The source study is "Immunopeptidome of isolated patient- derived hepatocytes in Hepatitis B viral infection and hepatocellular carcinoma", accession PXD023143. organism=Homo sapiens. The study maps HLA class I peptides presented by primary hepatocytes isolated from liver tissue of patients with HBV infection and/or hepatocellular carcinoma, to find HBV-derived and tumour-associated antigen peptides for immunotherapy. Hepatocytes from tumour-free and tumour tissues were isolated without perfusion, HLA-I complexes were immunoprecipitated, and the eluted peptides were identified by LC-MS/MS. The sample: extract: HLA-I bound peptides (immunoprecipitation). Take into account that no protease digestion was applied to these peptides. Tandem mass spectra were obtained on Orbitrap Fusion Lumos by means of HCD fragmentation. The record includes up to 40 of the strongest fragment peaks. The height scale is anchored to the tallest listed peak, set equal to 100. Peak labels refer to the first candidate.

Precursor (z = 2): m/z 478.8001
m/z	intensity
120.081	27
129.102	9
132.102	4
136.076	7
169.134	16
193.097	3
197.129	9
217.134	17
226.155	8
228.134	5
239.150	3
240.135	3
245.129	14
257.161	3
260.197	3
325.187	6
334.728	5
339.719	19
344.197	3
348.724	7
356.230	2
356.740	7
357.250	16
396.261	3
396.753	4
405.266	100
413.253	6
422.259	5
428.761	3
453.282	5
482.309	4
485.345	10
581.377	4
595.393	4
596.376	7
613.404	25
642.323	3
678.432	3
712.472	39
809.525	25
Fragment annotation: 120.08 is immonium F, 132.10 is y1+, 169.13 is PV-CO internal, 197.13 is PV internal, 217.13 is a2+, 226.16 is KP internal, 228.13 is VQ internal, 245.13 is b2+, 257.16 is QK internal, 260.20 is y2+, 325.19 is PVQ internal, 344.20 is b3+, 356.23 is VQK internal, 356.74 is y6++, 357.25 is y3+, 396.75 is y7-NH3++, 405.27 is y7++, 413.25 is b7++, 453.28 is PVQK internal, 482.31 is QKPK internal, 485.35 is y4+, 596.38 is y5-NH3+, 613.40 is y5+, 678.43 is PVQKPK internal, 712.47 is y6+, 809.53 is y7+
Rank 1: FPVQKPKL
Confidence in the match: very strong, 99%
Modified residues: none; Matched intensity: 82%; Bonds covered: 7 of 7; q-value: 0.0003; Order not fixed by the main ion series: none